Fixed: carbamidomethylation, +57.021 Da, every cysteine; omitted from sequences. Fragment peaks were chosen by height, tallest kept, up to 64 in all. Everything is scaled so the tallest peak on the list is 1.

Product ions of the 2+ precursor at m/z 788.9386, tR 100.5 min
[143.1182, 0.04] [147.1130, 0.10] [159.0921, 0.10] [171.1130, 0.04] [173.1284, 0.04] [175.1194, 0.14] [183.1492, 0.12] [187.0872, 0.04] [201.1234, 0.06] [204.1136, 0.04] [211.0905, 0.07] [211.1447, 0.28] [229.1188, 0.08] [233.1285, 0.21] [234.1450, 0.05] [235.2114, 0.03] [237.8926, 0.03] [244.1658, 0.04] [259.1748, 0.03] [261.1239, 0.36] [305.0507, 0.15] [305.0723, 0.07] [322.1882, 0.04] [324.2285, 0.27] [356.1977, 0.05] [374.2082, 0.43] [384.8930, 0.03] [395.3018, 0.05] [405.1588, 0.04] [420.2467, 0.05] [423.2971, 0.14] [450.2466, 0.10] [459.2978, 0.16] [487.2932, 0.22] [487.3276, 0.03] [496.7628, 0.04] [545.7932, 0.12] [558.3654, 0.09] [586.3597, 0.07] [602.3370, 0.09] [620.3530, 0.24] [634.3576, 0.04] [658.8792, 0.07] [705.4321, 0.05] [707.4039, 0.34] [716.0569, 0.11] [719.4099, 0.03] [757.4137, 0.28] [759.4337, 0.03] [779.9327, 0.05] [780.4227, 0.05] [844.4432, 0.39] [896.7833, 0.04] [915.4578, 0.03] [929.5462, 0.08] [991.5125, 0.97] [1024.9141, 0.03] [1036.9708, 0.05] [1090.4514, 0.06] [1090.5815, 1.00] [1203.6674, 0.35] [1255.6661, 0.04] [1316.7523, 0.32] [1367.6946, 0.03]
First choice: YPLIVFSHGLGAFR [0.99]
Modifications: none | Elemental formula: C77H113N19O17 | Monoisotopic mass: 1575.8562 Da | Intensity explained: 80% | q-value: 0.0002 | From protein: Platelet-activating factor acetylhydrolase (Pla2g7, Q60963) | Residues: 143-156 | Precursor neutral mass: 1575.863 Da | Order not shown by the fragments: G9-L10, G11-A12
Interpreted peaks:
int. GL-CO: 143.1182
int. GL: 171.1130
y_1: 175.1194
int. PL-CO: 183.1492
int. PL: 211.1447
a_2: 233.1285
b_2: 261.1239
y_2: 322.1882
int. PLI: 324.2285
b_3-H2O: 356.1977
b_3: 374.2082
int. PLIV: 423.2971
y_4: 450.2466
a_4: 459.2978
b_4: 487.2932
y_10++: 545.7932
a_5: 558.3654
b_5: 586.3597
y_11++: 602.3370
y_6: 620.3530
y_12++: 658.8792
y_13++: 707.4039
y_7: 757.4137
p-H2O++: 779.9327
p-NH3++: 780.4227
y_8: 844.4432
y_9: 991.5125
y_10: 1090.5815
y_11: 1203.6674
y_12: 1316.7523

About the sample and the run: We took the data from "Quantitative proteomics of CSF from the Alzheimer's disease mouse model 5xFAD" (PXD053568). The sample material stems from Mus musculus. The study tests how amyloid pathology in the 5xFAD Alzheimer's disease mouse model changes the cerebrospinal fluid proteome, using an improved CSF collection method. CSF from 7-month-old 5xFAD mice and wild-type littermates (n = 5 each) was analysed by label-free LC-MS/MS with both data-dependent and data-independent acquisition. Experimental condition: material: cerebrospinal fluid. The peptides come from proteins digested with trypsin. The spectra come from Q Exactive HF, and fragmentation was by HCD.